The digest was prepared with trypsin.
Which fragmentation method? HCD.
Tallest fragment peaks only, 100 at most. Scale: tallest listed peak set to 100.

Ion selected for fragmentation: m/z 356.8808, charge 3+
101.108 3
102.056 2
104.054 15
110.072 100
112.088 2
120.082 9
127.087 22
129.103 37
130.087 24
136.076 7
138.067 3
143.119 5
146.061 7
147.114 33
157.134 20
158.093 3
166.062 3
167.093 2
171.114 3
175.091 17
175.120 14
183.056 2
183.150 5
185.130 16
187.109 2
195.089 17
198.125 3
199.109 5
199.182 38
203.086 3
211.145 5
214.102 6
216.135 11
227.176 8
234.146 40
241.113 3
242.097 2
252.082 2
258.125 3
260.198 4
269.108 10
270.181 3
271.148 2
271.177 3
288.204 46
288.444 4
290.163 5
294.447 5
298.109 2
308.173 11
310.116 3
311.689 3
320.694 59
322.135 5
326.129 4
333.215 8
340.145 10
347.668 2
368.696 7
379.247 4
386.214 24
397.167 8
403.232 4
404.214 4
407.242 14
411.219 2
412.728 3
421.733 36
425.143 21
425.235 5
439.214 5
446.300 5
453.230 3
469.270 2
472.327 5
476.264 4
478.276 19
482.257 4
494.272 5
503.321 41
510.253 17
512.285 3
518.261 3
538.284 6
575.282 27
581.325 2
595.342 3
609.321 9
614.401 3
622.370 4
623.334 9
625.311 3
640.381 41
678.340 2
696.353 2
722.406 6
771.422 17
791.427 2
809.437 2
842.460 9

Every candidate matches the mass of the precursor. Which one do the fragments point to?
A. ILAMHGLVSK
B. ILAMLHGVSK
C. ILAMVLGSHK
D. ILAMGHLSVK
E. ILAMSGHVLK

Pick A, ILAMHGLVSK.

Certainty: 0.99
Peak assignments: 147.114 = y1 | 234.146 = y2 | 333.215 = y3 | 446.300 = y4 | 503.321 = y5 | 640.381 = y6 | 320.694 = y6^2 | 771.422 = y7 | 386.214 = y7^2 | 842.460 = y8 | 421.733 = y8^2 | 478.276 = y9^2 | 227.176 = b2 | 623.334 = b6 | 129.103 = y1-18 | 130.087 = y1-17 | 216.135 = y2-18 | 622.370 = y6-18 | 311.689 = y6-18^2 | 412.728 = y8-18^2 | 469.270 = y9-18^2 | 199.182 = a2 | 595.342 = a6 | 143.119 = internal GL-28 | 157.134 = internal LA-28 | 167.093 = internal HG-28 | 171.114 = internal GL | 175.091 = internal AM-28 | 185.130 = internal LA | 187.109 = internal VS | 195.089 = internal HG | 203.086 = internal AM | 241.113 = internal MH-28 | 269.108 = internal MH | 270.181 = internal GLV | 308.173 = internal HGL | 326.129 = internal MHG | 340.145 = internal AMH | 397.167 = internal AMHG | 407.242 = internal HGLV | 439.214 = internal MHGL | 453.230 = internal LAMH | 101.108 = immonium K | 104.054 = immonium M | 110.072 = immonium H